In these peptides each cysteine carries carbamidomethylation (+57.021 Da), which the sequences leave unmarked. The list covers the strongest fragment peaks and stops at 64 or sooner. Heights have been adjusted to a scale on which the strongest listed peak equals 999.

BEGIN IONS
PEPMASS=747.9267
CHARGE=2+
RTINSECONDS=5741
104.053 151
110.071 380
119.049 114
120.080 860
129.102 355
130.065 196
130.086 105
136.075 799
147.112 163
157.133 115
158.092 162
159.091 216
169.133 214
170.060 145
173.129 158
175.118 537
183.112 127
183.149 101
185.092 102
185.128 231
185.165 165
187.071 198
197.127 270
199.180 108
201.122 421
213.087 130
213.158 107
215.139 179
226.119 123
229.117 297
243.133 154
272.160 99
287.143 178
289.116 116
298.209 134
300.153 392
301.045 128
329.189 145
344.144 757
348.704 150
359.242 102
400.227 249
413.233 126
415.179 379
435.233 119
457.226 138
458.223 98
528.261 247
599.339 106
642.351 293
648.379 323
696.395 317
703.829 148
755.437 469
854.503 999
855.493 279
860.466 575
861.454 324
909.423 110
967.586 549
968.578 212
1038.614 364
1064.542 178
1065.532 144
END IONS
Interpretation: LDDLAIVLIEAGPR
Match confidence: high, 99%
Could also be: nothing close
Modified residues: none
Theoretical neutral mass: 1493.8453 Da
Precursor error: -4.3 ppm
Share of listed intensity explained: 41%
Cleavages seen: 10 of 13
Protein match: NADH:ubiquinone reductase (non-electrogenic) (ndh, A0A0K2GB79)
Species: Nitrospira moscoviensis
Residues whose order the peaks leave open: L1-D2, I9-E10, G12-P13
Identified fragments:
- y1-NH3, 158.092
- y1, 175.118
- a2, 201.122
- b2, 229.117
- internal LAI, 298.209
- internal DLA, 300.153
- y3, 329.189
- b3, 344.144
- y4, 400.227
- internal DLAI, 413.233
- internal DDLA, 415.179
- b4, 457.226
- b5, 528.261
- y6, 642.351
- y7, 755.437
- y8, 854.503
- y9, 967.586
- y10, 1038.614

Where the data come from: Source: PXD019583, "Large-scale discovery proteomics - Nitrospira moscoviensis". Sample from Nitrospira moscoviensis. The sample: run type: fraction series; strain: M-1; genome: NZ_CP011801.1; material: cells; medium: NOB mineral salts medium with nitrite; setting: membrane bioreactor, steady state; extract: soluble protein fraction, high pH reversed-phase fractionated; fraction: high pH fraction 6. The proteins were cleaved with trypsin. Data were collected on Q Exactive.